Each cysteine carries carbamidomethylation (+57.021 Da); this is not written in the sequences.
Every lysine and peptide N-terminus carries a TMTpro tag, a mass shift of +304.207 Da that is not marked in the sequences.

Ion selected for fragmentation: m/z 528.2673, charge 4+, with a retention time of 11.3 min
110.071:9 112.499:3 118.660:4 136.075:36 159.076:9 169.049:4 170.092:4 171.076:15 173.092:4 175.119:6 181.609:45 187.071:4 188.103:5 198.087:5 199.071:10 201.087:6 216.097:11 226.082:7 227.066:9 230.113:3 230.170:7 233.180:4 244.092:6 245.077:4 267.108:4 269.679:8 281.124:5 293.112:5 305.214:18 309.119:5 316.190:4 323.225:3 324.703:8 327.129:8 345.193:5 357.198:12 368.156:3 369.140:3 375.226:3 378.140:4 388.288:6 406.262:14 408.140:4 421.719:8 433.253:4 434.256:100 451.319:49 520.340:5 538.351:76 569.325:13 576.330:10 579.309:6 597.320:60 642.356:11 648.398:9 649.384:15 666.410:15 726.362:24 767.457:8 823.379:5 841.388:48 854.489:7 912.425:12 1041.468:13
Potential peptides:
1. EYEDAENTSTQSK (99%)
Mods: only the fixed ones
Mass error: +2.0 ppm
Explained intensity: 75%
Bond coverage: 11 of 12
Protein match: G kinase-anchoring protein 1 (GKAP1, Q5VSY0)
Protein positions: 147-159
Organism: Homo sapiens
Observed mass: 2109.040 Da
Residues the ladder does not order: N7-T8
Fragment matches: 451.32 y1; 538.35 y2; 269.68 y2^2+; 666.41 y3; 767.46 y4; 854.49 y5; 434.26 b1; 597.32 b2; 726.36 b3; 841.39 b4; 912.43 b5; 1041.47 b6; 520.34 y2-H2O; 648.40 y3-H2O; 649.38 y3-NH3; 324.70 y3-H2O^2+; 375.23 y4-H2O^2+; 579.31 b2-H2O; 823.38 b4-H2O; 406.26 a1; 569.33 a2; 159.08 internal DA-CO; 173.09 internal AE-CO; 187.07 internal DA; 188.10 internal NT-CO; 198.09 internal NT-H2O; 201.09 internal AE; 216.10 internal NT; 226.08 internal EN-H2O; 227.07 internal ED-H2O; 230.11 internal TQ; 244.09 internal EN; 245.08 internal ED; 293.11 internal YE; 408.14 internal YED; 136.08 imm Y; 305.21 tag ion

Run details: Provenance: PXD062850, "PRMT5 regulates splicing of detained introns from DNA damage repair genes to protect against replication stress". This sample is of Homo sapiens origin. Experimental condition: material: Merkel cell carcinoma cells. The protease used was trypsin. The fragmentation method was HCD, and the measurements were made on Orbitrap Eclipse.